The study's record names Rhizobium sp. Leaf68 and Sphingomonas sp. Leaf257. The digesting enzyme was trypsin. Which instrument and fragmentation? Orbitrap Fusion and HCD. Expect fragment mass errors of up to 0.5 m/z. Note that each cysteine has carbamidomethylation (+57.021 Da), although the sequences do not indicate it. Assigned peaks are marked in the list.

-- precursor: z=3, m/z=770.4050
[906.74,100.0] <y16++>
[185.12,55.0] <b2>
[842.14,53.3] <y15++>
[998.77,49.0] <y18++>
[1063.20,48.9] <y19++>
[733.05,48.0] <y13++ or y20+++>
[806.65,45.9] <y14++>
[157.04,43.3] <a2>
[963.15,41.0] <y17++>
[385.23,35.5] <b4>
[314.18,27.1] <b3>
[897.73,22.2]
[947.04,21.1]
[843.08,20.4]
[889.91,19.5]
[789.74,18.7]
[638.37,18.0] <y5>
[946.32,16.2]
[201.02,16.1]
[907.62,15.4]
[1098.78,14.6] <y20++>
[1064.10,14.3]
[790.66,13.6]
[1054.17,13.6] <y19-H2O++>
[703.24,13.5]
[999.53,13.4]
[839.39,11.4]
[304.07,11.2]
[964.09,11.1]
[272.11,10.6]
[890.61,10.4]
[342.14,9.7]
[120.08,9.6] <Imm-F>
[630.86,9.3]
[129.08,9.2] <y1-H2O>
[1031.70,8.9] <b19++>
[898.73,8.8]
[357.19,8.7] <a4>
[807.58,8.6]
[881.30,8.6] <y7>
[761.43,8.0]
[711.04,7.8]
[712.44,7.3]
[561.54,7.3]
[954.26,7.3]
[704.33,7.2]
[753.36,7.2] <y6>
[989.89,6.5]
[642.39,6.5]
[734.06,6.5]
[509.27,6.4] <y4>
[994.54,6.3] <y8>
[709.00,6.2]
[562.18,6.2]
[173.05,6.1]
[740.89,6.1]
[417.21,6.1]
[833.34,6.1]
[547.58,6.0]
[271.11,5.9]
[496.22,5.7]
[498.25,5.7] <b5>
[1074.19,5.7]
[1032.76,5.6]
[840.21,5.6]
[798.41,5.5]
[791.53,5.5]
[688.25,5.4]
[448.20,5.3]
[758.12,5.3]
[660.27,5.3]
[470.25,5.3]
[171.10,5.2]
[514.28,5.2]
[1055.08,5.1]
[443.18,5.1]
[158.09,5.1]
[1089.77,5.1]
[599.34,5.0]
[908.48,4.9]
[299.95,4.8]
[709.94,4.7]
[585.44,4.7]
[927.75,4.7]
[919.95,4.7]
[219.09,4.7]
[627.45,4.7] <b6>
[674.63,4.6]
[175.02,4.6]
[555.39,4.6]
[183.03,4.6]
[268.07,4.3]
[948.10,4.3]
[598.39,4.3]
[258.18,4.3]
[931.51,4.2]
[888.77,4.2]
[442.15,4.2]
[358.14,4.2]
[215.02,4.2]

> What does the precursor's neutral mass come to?
A neutral mass of 2308.193 Da follows from (m/z − 1.00728) × 3.

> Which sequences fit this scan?
LAEAIEAFGGLDKLKDEFNTK (prob. 99%)

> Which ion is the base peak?
The identity of the m/z 906.74 peak is y16++: the last 16 residues (EAFGGLDKLKDEFNTK), charge 2+.

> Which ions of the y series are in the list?
y4, y5, y6, y7, y8, y14, y15, y16, y17, y18, y19 and y20.